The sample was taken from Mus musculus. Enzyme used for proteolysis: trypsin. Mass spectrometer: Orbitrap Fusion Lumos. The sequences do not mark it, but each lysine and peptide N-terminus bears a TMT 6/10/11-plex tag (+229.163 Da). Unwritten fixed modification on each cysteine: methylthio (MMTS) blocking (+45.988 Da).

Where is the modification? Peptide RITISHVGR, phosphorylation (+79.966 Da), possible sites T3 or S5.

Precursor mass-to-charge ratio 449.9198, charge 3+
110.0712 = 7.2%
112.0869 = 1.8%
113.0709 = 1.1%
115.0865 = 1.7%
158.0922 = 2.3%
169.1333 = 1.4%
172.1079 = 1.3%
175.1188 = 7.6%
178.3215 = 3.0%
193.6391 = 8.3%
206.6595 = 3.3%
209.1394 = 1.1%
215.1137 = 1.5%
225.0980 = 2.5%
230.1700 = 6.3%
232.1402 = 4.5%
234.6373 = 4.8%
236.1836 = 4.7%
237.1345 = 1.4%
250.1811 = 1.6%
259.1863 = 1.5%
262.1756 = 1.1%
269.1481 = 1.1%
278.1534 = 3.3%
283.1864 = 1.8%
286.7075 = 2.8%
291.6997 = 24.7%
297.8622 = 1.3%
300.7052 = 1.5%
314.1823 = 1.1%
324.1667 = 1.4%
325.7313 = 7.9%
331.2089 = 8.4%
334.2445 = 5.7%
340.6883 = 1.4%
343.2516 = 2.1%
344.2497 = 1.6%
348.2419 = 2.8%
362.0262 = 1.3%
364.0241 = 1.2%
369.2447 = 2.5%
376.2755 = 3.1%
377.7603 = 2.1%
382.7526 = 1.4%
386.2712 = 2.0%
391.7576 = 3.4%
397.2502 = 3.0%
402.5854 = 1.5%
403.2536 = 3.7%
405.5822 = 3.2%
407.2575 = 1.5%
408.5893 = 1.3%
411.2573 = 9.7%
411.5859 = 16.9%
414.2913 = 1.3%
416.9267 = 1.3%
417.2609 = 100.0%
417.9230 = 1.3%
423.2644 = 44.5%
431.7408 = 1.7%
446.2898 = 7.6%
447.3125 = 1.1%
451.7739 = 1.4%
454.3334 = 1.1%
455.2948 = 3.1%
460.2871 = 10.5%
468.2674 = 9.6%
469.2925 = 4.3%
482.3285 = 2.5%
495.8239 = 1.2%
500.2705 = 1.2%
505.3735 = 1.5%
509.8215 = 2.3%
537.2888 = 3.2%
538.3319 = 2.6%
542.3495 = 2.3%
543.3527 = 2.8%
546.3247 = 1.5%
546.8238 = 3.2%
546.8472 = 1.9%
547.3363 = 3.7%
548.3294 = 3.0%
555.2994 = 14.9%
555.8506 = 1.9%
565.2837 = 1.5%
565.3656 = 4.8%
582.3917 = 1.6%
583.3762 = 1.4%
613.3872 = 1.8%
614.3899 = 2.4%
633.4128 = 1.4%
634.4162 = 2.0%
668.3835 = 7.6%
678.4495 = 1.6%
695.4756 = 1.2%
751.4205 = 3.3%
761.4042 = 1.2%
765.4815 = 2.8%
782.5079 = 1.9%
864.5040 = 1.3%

Site assignment: T3 (RIT[+79.9663]ISHVGR). When tested against y5^2 at 278.1534, y5 at 555.2994 and y6 at 668.3835, the placement at T3 holds and the placement at S5 does not.

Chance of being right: 99%
Labelled peaks: 110.0712 -> imm H, 112.0869 -> imm R-17, 158.0922 -> y1-17, 175.1188 -> y1, 193.6391 -> b1^2, 209.1394 -> int(HV-28), 215.1137 -> y2-17, 225.0980 -> int(SH), 230.1700 -> intact tag, 232.1402 -> y2, 234.6373 -> y4^2, 237.1345 -> int(HV), 250.1811 -> b2^2, 269.1481 -> y5-18^2, 278.1534 -> y5^2, 291.6997 -> b3-98^2, 314.1823 -> y3-17, 324.1667 -> int(SHV), 331.2089 -> y3, 340.6883 -> b3^2, 348.2419 -> b4-98^2, 386.2712 -> b1, 391.7576 -> b5-98^2, 417.2609 -> precursor-98^3, 431.7408 -> b5-18^2, 460.2871 -> b6-98^2, 468.2674 -> y4, 482.3285 -> b2-17, 500.2705 -> b6-18^2, 509.8215 -> b7-98^2, 537.2888 -> y5-18, 538.3319 -> b8-98^2, 555.2994 -> y5, 582.3917 -> b3-98, 668.3835 -> y6, 695.4756 -> b4-98, 751.4205 -> y7-98, 782.5079 -> b5-98, 864.5040 -> y8-98